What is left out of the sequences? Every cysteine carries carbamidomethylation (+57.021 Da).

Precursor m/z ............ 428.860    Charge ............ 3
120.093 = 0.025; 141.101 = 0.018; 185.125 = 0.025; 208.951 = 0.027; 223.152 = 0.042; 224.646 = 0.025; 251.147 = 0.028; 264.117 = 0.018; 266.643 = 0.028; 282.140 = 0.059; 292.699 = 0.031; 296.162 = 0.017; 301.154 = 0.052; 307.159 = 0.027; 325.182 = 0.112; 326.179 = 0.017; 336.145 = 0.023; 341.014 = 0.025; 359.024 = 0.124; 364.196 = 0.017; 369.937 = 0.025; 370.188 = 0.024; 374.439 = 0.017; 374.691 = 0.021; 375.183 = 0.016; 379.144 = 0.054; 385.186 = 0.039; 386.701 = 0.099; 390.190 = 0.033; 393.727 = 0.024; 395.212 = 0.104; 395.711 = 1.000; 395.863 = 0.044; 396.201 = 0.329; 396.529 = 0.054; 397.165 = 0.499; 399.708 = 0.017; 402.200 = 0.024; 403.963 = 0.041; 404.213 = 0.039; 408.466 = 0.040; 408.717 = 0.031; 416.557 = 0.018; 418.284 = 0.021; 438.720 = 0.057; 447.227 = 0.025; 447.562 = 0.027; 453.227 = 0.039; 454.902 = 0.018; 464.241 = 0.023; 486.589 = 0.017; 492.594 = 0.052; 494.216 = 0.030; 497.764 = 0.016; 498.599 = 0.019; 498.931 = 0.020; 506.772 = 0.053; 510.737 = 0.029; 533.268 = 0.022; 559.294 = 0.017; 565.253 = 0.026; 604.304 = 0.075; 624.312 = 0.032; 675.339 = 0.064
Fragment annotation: y1 (185.125) | b2 (282.140) | b3 (397.165) | b4 (494.216) | b5 (565.253) | y3-H3PO4 (385.186) | y7-H3PO4^2 (395.711) | y8-H3PO4^2 (453.227) | y9-H3PO4^2 (510.737)
Likeliest peptide: R(+10)DDPAAR(+10)MS(ph)R(+10) (0.99)
Chemical formula: C27[13C]18H80N7[15N]12O19PS | Source protein: KH domain-containing, RNA-binding, signal transduction-associated protein 1 (KHDRBS1, Q07666) | Precursor neutral mass: 1283.558 Da

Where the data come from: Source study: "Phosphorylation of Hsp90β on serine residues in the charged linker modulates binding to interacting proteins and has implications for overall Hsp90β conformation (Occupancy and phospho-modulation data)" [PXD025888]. Organism of origin: Homo sapiens. MS used: Orbitrap Fusion.